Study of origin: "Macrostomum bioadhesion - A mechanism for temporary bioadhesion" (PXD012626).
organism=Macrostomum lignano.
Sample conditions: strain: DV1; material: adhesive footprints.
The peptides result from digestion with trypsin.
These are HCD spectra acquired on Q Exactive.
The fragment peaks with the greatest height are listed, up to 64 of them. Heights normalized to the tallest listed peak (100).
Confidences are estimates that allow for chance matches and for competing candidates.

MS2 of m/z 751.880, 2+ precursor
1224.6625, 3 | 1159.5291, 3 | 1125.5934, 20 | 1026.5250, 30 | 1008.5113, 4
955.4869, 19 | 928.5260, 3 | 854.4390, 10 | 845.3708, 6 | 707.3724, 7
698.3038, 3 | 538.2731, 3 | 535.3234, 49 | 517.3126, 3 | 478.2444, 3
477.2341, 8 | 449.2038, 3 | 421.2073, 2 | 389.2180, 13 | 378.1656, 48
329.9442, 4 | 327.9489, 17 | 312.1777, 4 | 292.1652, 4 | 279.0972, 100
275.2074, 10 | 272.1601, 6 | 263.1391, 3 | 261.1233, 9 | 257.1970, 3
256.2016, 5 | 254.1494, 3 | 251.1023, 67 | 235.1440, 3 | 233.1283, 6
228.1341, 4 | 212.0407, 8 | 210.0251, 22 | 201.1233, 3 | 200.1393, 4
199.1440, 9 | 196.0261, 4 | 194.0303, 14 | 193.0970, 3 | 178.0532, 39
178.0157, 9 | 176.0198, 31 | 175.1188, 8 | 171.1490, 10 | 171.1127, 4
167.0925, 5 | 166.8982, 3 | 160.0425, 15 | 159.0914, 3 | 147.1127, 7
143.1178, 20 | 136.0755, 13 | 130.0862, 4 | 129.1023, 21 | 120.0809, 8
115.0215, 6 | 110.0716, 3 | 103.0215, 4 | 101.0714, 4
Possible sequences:
1) DYVVATFGDPYKK 0.99
Modifications: none; Elemental formula: C71H103N15O21; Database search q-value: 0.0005; Neutral mass: 1501.745 Da; Order not fixed by the main ion series: D1-Y2, G8-D9, P10-Y11
What each peak is: 147.11 is y1, 275.21 is y2, 535.32 is y4, 707.37 is y6, 854.44 is y7, 955.49 is y8, 478.24 is y8 2+, 1026.53 is y9, 1125.59 is y10, 1224.66 is y11, 279.10 is b2, 378.17 is b3, 477.23 is b4, 129.10 is y1-H2O, 130.09 is y1-NH3, 257.20 is y2-H2O, 517.31 is y4-H2O, 1008.51 is y9-H2O, 251.10 is a2, 143.12 is internal VA-CO, 171.11 is internal VA, 171.15 is internal VV-CO, 199.14 is internal VV, 233.13 is internal PY-CO, 235.14 is internal YV-CO, 254.15 is internal VAT-H2O, 261.12 is internal PY, 263.14 is internal YV, 272.16 is internal VAT, 292.17 is internal YK, 389.22 is internal PYK, 120.08 is imm(F), 136.08 is imm(Y)